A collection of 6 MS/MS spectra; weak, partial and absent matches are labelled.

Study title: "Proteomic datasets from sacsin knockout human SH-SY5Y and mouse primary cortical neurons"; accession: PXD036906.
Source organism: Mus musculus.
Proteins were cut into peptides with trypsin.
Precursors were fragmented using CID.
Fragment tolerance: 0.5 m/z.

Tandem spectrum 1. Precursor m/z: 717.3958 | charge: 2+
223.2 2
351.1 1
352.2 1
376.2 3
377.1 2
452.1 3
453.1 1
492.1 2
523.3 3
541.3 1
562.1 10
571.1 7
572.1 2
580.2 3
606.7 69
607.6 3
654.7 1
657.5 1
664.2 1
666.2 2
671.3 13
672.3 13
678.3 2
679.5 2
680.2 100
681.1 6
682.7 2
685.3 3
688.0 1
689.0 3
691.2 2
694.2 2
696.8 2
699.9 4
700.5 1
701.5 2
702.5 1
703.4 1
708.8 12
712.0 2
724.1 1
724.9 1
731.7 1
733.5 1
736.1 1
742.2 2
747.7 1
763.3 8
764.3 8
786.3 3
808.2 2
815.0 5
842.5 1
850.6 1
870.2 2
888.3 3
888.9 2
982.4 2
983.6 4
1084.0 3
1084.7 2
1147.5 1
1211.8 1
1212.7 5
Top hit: (+229.16)-QVDVPTLTGAFG
Confidence in the match: fair, 75%
Competing matches: something else [speculative, 25%]
Measured neutral mass: 1432.777 Da
Peaks accounted for:
y5	452.1
b4	671.3
y8	763.3

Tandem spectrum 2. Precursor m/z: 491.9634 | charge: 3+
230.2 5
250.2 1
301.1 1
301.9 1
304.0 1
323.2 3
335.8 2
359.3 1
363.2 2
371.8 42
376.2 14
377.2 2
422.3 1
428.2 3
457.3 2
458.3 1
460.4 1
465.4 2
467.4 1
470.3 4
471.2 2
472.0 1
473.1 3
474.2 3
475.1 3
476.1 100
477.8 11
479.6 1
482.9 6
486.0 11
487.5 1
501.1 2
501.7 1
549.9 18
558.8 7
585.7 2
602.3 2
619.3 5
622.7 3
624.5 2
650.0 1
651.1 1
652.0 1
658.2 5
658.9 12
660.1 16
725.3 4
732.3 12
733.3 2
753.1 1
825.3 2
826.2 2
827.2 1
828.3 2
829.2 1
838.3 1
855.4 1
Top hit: (+229.16)-DGAGGGSPLRK(+229.16) at M+1
Confidence in the match: tentative, 50%
Competing matches: (+229.16)-RDQIIQDK(+229.16) [speculative, 5%]; something else [tentative, 45%]
Measured neutral mass: 1472.868 Da (M+1 peak)
Peaks accounted for under the best match:
y4(2+)	371.8
y1	376.2
y1 isotope	377.2
prec-H2O(3+)	486.0

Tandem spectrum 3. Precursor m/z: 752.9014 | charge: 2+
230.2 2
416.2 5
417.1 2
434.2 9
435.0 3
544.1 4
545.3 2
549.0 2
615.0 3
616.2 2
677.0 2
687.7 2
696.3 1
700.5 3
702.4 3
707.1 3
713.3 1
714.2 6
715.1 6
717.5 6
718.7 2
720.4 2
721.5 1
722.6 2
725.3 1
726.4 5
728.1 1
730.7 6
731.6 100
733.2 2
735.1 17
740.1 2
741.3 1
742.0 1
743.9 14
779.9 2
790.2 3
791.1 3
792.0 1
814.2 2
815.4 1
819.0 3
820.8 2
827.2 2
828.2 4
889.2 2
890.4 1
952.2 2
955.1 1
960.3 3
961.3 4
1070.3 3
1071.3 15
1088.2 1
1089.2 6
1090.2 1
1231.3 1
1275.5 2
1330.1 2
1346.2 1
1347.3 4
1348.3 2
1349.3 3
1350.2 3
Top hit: (+229.16)-WQAVLQDC(+57.02)VR at M+1
Confidence in the match: firm, 99%
Competing matches: none in contention
Measured neutral mass: 1503.788 Da (M+1 peak)
Order taken from the database: Q6-D7, C8-R10
Peaks accounted for:
b1	416.2
b1 isotope	417.1
y3	434.2
y3 isotope	435.0
b2	544.1
b2 isotope	545.3
b3	615.0
b4	714.2
y6	790.2
b5	827.2
y8	960.3
y9-NH3	1071.3

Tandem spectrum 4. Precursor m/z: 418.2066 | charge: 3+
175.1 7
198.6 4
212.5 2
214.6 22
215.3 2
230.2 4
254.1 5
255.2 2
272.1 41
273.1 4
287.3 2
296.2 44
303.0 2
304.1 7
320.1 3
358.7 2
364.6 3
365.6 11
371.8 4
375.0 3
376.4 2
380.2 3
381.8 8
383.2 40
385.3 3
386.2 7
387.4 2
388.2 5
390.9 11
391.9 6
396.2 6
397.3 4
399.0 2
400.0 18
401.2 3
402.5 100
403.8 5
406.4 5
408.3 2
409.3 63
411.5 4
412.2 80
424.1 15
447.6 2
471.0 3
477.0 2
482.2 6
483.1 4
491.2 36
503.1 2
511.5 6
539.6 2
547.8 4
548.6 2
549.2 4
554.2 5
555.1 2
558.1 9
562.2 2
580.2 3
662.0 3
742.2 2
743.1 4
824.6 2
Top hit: (+229.16)-GHSC(+47.98)YRPR
Confidence in the match: good, 85%
Competing matches: something else [speculative, 15%]
Measured neutral mass: 1251.598 Da
Order taken from the database: G1-H2
Peaks accounted for:
y1	175.1
y3(2+)	214.6
y2	272.1
y4(2+)	296.2
y5(2+)	371.8
a2	396.2
prec-H2O(3+)	412.2
b2	424.1
b6(2+)	491.2

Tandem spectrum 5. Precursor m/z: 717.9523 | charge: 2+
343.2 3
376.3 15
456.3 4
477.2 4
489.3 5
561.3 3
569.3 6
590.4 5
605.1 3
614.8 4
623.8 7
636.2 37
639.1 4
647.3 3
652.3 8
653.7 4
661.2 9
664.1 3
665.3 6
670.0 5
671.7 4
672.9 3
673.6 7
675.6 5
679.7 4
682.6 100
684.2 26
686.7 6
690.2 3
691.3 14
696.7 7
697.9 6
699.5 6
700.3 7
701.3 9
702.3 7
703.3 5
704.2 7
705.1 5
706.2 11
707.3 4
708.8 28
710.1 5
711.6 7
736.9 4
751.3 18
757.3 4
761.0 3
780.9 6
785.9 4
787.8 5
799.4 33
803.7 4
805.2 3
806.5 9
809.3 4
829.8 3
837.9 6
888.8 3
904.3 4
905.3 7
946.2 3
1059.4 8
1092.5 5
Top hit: (+229.16)-LLLDN(+0.98)FLK(+229.16)
Confidence in the match: firm, 99%
Competing matches: none in contention
Measured neutral mass: 1433.890 Da
Order taken from the database: none
Peaks accounted for:
b1	343.2
y1 or y4(2+)	376.3
b2	456.3
y2	489.3
b3	569.3
y3	636.2
b4	684.2
prec-H2O(2+)	708.8
y4	751.3
b5	799.4
b7	1059.4
y7	1092.5

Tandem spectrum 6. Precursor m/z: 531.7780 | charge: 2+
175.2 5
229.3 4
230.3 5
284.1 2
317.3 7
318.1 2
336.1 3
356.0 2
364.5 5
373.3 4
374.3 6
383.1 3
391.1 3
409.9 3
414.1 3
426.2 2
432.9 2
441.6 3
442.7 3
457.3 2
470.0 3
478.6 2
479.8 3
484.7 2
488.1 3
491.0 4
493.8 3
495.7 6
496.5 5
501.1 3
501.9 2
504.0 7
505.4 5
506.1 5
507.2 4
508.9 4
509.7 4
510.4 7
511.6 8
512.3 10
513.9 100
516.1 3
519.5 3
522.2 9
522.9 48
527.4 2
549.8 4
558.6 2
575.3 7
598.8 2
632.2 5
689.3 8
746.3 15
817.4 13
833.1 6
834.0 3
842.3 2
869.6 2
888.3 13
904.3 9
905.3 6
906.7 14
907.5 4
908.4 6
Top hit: (+229.16)-SGGGSGGGAAR
Confidence in the match: firm, 99%
Competing matches: none in contention
Measured neutral mass: 1061.541 Da
Order taken from the database: S1-A9
Peaks accounted for:
y1	175.2
prec-H2O(2+)	522.9
y10 or b8	746.3
b9	817.4
b10	888.3